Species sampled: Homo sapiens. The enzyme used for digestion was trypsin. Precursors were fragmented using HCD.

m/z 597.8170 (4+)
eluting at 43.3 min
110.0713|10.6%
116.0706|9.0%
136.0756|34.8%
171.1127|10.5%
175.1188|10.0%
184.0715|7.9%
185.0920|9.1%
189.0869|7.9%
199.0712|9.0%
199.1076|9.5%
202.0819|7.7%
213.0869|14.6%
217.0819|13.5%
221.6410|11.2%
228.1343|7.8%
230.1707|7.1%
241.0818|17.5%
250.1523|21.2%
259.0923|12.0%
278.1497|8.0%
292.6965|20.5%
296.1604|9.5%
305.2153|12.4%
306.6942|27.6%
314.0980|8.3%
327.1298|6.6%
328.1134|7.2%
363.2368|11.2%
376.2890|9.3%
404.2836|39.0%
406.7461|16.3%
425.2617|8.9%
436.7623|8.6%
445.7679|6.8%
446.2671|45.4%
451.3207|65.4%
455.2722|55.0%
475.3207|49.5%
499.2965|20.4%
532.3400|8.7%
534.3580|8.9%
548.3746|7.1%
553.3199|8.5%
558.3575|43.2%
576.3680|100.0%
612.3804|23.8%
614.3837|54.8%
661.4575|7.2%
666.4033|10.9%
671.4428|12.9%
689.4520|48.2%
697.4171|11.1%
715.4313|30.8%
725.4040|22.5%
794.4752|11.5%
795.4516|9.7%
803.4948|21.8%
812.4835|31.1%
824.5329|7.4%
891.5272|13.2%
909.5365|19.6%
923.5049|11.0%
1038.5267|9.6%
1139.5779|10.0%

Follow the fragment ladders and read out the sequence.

At charge 4+, a precursor m/z of 597.8170 gives a neutral mass of 2387.239 Da.

Take water plus a proton (19.018) as the start and read the y series from the C-terminus:
y1 451.3207: +432.3029 = K(+304.21)
y2 614.3837: +163.0630 = Y
y3 715.4313: +101.0476 = T
y4 812.4835: +97.0522 = P
y5 909.5365: +97.0530 = P
From the last y ion to the whole peptide (MH+): 1478.71 = residues left unassigned

b ions in order from the N-terminus, measured from a proton (1.007):
b1 404.2836: +403.2763 = V with the terminal +304.21
b2 475.3207: +71.0371 = A
b3 576.3680: +101.0473 = T
b4 689.4520: +113.0840 = L/I
b5 803.4948: +114.0428 = N

From b 803.4948, y 909.5365 and the neutral mass: 676.22 = residues left unassigned

What the steps support is (+304.21)-VATLN(676.22 Da)PPTYK(+304.21); they leave the rest open. L = Leu or Ile.

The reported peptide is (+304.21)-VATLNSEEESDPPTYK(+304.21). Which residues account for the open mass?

676.22: SEEESD, 676.219 by calculation
Whole peptide: calculated 2387.235 Da, measured 2387.239.

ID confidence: almost certain, 99%
Annotation: 136.0756 -> imm. Y, 171.1127 -> internal PT-CO, 184.0715 -> internal NS-H2O, 185.0920 -> internal DP-CO, 189.0869 -> internal SE-CO, 199.0712 -> internal SE-H2O, 199.1076 -> internal PT, 202.0819 -> internal NS, 213.0869 -> internal DP, 217.0819 -> internal SE, 228.1343 -> internal LN, 241.0818 -> internal EE-H2O, 259.0923 -> internal EE, 278.1497 -> internal PPT-H2O, 296.1604 -> internal PPT, 305.2153 -> tag ion, 376.2890 -> a1, 404.2836 -> b1, 406.7461 -> y4++, 446.2671 -> y5-H2O++, 451.3207 -> y1, 455.2722 -> y5++, 475.3207 -> b2, 548.3746 -> a3, 558.3575 -> b3-H2O, 576.3680 -> b3, 614.3837 -> y2, 661.4575 -> a4, 671.4428 -> b4-H2O, 689.4520 -> b4, 697.4171 -> y3-H2O, 715.4313 -> y3, 794.4752 -> y4-H2O, 795.4516 -> y4-NH3, 803.4948 -> b5, 812.4835 -> y4, 891.5272 -> y5-H2O, 909.5365 -> y5